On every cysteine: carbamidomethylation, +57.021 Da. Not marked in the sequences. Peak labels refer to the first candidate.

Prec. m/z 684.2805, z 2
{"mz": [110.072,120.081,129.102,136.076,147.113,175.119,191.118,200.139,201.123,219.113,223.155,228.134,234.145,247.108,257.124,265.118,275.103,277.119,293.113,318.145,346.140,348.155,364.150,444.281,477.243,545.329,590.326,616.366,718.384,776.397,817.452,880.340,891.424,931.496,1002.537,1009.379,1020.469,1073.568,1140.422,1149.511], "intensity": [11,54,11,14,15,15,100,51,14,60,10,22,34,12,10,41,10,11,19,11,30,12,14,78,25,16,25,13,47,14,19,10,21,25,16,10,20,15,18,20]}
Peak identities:
175.119	y1+
880.340	y7+
1009.379	y8+
1140.422	y9+
228.134	b2+
200.139	a2+
Potential peptides:
1. NIMENCMDNAR | fairly high
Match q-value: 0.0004 | Observed mass: 1366.546 Da | Order not fixed by the main ion series: N1-I2, N5-A10
Probably mixed in: AFEEDCATPISK, charge 2, m/z 684.31; its peaks: y1+ 147.113, b2+ 219.113, y2+ 234.145, b3+ 348.155, y4+ 444.281, y5+ 545.329, y6+ 616.366, y7+ 776.397, y8+ 891.424, y9+ 1020.469, y10+ 1149.511

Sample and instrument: The sample was taken from Arabidopsis thaliana. Recorded for this sample: material: anthers; time: flower stage 12-15; genotype: wild type; extract: anti-FLAG immunoprecipitation. The digest was prepared with trypsin. Tandem mass spectra were obtained on LTQ by means of HCD fragmentation.